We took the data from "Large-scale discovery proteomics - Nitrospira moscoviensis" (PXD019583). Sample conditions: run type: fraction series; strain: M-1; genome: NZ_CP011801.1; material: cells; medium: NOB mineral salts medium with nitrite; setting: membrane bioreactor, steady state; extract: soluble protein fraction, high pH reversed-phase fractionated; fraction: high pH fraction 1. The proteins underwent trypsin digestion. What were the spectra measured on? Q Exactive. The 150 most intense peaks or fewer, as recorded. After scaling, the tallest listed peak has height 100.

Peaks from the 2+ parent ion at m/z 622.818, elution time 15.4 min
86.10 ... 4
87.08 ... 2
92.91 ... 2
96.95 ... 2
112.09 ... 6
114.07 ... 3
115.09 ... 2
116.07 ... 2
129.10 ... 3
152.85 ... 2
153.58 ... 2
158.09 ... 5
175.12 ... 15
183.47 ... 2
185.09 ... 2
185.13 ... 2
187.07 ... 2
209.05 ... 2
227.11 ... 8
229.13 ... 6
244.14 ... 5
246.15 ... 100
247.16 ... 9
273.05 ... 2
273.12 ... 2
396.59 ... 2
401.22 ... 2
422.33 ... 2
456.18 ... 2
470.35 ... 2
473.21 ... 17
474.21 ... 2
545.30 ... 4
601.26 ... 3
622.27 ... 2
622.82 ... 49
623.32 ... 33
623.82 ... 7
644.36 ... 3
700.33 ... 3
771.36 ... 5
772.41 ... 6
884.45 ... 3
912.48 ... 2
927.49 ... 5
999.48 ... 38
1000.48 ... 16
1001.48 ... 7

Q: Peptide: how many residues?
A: 11 residues long.

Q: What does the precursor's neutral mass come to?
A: 1243.621 Da. Working: subtract the proton mass 1.00728 from the m/z, then multiply by 2.

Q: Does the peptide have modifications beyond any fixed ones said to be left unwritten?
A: Modifications to report: none.

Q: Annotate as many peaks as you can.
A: 175.12 = y1+, 246.15 = y2+, 545.30 = y5+, 644.36 = y6+, 772.41 = y7+, 244.14 = b2+, 473.21 = b4+, 601.26 = b5+, 700.33 = b6+, 771.36 = b7+, 884.45 = b8+, 999.48 = b9+, 158.09 = y1-NH3+, 229.13 = y2-NH3+, 227.11 = b2-NH3+, 456.18 = b4-NH3+, 622.82 = precursor++, 185.13 = int. AL, 187.07 = int. DA, 86.10 = imm. L/I, 112.09 = imm. R-NH3, 247.16 = y2+ isotope, 474.21 = b4+ isotope, 623.32 = precursor++ isotope, 1000.48 = b9+ isotope

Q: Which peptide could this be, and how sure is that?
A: {"SRNDQVALDAR": "secure"}

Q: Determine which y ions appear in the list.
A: y1, y2, y5, y6 and y7.

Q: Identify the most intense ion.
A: The signal at m/z 246.15 is annotated y2+: the last 2 residues (AR), charge 1+.

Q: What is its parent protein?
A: Argininosuccinate lyase (argH, A0A0K2G7A4), residues 120 to 130.